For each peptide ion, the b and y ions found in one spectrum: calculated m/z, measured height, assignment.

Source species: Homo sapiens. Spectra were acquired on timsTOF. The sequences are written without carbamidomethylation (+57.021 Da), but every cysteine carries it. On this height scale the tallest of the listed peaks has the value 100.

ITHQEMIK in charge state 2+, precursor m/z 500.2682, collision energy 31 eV
BEGIN PEAKS
(260.197 | 35) y2+
(352.198 | 16) b3+
(391.237 | 25) y3+
(480.257 | 34) b4+
(520.280 | 26) y4+
(609.299 | 47) b5+
(648.339 | 90) y5+
(740.340 | 100) b6+
(785.397 | 53) y6+
(853.424 | 34) b7+
(886.445 | 20) y7+
END PEAKS

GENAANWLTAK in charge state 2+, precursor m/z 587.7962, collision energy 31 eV
BEGIN PEAKS
(301.114 | 29) b3+
(319.198 | 70) y3+
(372.151 | 74) b4+
(432.282 | 22) y4+
(443.188 | 51) b5+
(618.361 | 58) y5+
(732.404 | 96) y6+
(743.311 | 25) b7+
(803.441 | 100) y7+
(856.395 | 54) b8+
(874.478 | 29) y8+
(957.442 | 18) b9+
(988.521 | 34) y9+
(1028.480 | 24) b10+
END PEAKS

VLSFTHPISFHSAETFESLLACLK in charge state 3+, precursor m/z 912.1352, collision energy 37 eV
BEGIN PEAKS
(420.228 | 40) y3+
(447.260 | 90) b4+
(491.265 | 47) y4+
(548.308 | 41) b5+
(604.349 | 30) y5+
(633.835 | 68) b11++
(677.351 | 23) b12++
(685.367 | 56) b6+
(712.870 | 59) b13++
(717.433 | 23) y6+
(777.391 | 41) b14++
(803.401 | 82) y14++
(804.465 | 48) y7+
(827.915 | 63) b15++
(895.504 | 16) b8+
(901.449 | 40) b16++
(933.507 | 55) y8+
(965.970 | 26) b17++
(976.993 | 38) y17++
(1009.486 | 27) b18++
(1025.519 | 49) y18++
(1066.028 | 74) b19++
(1080.576 | 38) y9+
(1094.049 | 40) y19++
(1122.570 | 28) b20++
(1129.604 | 22) b10+
(1144.573 | 24) y20++
(1158.089 | 35) b21++
(1181.623 | 23) y10+
(1218.107 | 83) y21++
(1238.104 | 30) b22++
(1261.623 | 100) y22++
(1294.646 | 20) b23++
(1310.666 | 24) y11+
END PEAKS

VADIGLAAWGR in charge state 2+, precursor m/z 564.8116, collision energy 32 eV
BEGIN PEAKS
(232.140 | 2) y2+
(286.140 | 30) b3+
(399.224 | 3) b4+
(418.220 | 8) y3+
(456.245 | 1) b5+
(489.257 | 30) y4+
(560.294 | 13) y5+
(569.329 | 4) b6+
(640.366 | 3) b7+
(673.378 | 20) y6+
(711.404 | 1) b8+
(730.399 | 100) y7+
(843.484 | 22) y8+
(897.483 | 2) b9+
(954.504 | 1) b10+
(958.510 | 9) y9+
(1029.548 | 11) y10+
END PEAKS

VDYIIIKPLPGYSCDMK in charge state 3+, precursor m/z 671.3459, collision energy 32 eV
BEGIN PEAKS
(278.153 | 57) y2+
(378.166 | 38) b3+
(479.194 | 76) y8++
(491.250 | 53) b4+
(553.211 | 50) y4+
(604.334 | 45) b5+
(640.243 | 47) y5+
(648.310 | 67) y11++
(704.852 | 50) y12++
(717.418 | 64) b6+
(761.394 | 100) y13++
(810.429 | 20) b14++
(817.936 | 56) y14++
(860.328 | 28) y7+
(899.468 | 61) y15++
(942.566 | 45) b8+
(956.981 | 46) y16++
(957.380 | 37) y8+
(1055.650 | 60) b9+
(1167.517 | 39) y10+
END PEAKS

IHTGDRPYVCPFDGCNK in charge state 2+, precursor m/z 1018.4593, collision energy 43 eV
BEGIN PEAKS
(251.150 | 75) b2+
(478.208 | 63) y4+
(680.347 | 83) b6+
(940.464 | 75) b8+
(997.387 | 54) y8+
(1039.532 | 100) b9+
(1356.571 | 47) y11+
END PEAKS

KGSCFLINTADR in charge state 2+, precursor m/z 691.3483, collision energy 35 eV
BEGIN PEAKS
(361.183 | 54) y3+
(462.231 | 44) y4+
(576.274 | 70) y5+
(580.255 | 67) b5+
(689.358 | 100) y6+
(693.339 | 82) b6+
(802.442 | 62) y7+
(806.423 | 36) b7+
(949.510 | 32) y8+
(1021.514 | 68) b9+
(1109.541 | 33) y9+
(1196.573 | 38) y10+
(1207.578 | 41) b11+
(1253.594 | 53) y11+
END PEAKS

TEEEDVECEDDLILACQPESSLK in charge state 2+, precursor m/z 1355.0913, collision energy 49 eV
BEGIN PEAKS
(660.356 | 90) y6+
(948.445 | 51) y8+
(1019.483 | 100) y9+
(1121.394 | 84) b9+
(1132.567 | 75) y10+
END PEAKS

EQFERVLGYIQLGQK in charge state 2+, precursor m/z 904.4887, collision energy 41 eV
BEGIN PEAKS
(332.193 | 26) y3+
(445.277 | 53) y4+
(849.483 | 41) y7+
(902.473 | 22) b7+
(906.504 | 29) y8+
(959.495 | 100) b8+
(1363.700 | 39) b11+
(1476.785 | 23) b12+
(1533.806 | 15) b13+
END PEAKS

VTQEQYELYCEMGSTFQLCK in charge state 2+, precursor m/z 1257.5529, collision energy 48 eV
BEGIN PEAKS
(307.143 | 85) y2+
(458.225 | 27) b4+
(548.286 | 50) y4+
(586.283 | 57) b5+
(695.354 | 100) y5+
(749.346 | 64) b6+
(796.402 | 50) y6+
(878.389 | 81) b7+
(883.434 | 41) y7+
(940.456 | 86) y8+
(991.473 | 26) b8+
(1071.496 | 36) y9+
(1154.536 | 37) b9+
(1200.539 | 33) y10+
(1360.569 | 36) y11+
(1523.633 | 44) y12+
(1574.650 | 19) b12+
END PEAKS

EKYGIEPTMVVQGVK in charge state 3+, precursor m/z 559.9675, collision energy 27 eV
BEGIN PEAKS
(421.208 | 78) b3+
(479.773 | 81) y9++
(530.330 | 100) y5+
(629.398 | 54) y6+
(760.439 | 59) y7+
(958.539 | 79) y9+
END PEAKS

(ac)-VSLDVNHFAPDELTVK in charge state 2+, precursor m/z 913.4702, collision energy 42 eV
BEGIN PEAKS
(246.181 | 60) y2+
(347.229 | 66) y3+
(457.229 | 75) b4+
(460.313 | 52) y4+
(556.298 | 100) b5+
(589.356 | 49) y5+
(801.435 | 43) y7+
(807.400 | 58) b7+
(872.472 | 44) y8+
(954.468 | 77) b8+
(1019.541 | 33) y9+
(1025.505 | 31) b9+
(1237.585 | 58) b11+
(1366.627 | 63) b12+
END PEAKS

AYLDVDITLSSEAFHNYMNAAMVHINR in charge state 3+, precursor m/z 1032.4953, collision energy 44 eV
BEGIN PEAKS
(235.108 | 52) b2+
(289.162 | 28) y2+
(348.192 | 21) b3+
(463.219 | 100) b4+
(562.287 | 15) b5+
(638.373 | 33) y5+
(677.314 | 25) b6+
(790.398 | 23) b7+
(840.451 | 15) y7+
(891.446 | 13) b8+
(1025.531 | 37) y9+
(1046.478 | 25) y18++
(1092.999 | 22) b19++
(1103.020 | 32) y19++
(1153.544 | 31) y20++
(1210.086 | 31) y21++
(1267.599 | 32) y22++
(1374.647 | 41) y24++
(1431.189 | 32) y25++
END PEAKS